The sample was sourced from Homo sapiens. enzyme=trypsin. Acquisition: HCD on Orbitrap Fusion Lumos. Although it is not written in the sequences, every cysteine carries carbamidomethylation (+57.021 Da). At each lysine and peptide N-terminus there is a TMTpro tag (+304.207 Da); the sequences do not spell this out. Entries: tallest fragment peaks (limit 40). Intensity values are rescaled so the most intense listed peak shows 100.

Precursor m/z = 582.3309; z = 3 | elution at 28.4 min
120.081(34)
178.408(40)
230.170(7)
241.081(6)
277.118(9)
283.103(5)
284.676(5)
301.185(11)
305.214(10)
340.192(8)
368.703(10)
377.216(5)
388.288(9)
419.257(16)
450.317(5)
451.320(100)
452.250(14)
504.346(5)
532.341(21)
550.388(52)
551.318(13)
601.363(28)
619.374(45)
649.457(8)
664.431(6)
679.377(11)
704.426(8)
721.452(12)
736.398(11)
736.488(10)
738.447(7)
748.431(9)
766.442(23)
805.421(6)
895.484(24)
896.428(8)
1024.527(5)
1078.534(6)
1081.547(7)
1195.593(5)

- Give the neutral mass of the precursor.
  It comes to 1743.971 Da, via (m/z − 1.00728) × 3.

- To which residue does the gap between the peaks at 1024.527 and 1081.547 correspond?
  The gap equals 57.020 and corresponds to glycine (G), which has a residue mass of 57.021.

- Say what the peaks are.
  120.081 is F immonium; 277.118 is int FE; 305.214 is intact tag; 419.257 is b1; 451.320 is y1; 504.346 is a2; 532.341 is b2; 550.388 is y2; 601.363 is b3-18; 619.374 is b3; 664.431 is y3; 704.426 is y4-17; 721.452 is y4; 738.447 is a4; 748.431 is b4-18; 766.442 is b4; 895.484 is b5; 1024.527 is b6; 1081.547 is b7; 1195.593 is b8

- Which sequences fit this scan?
  NLSFEEGNVK (secure, 99%)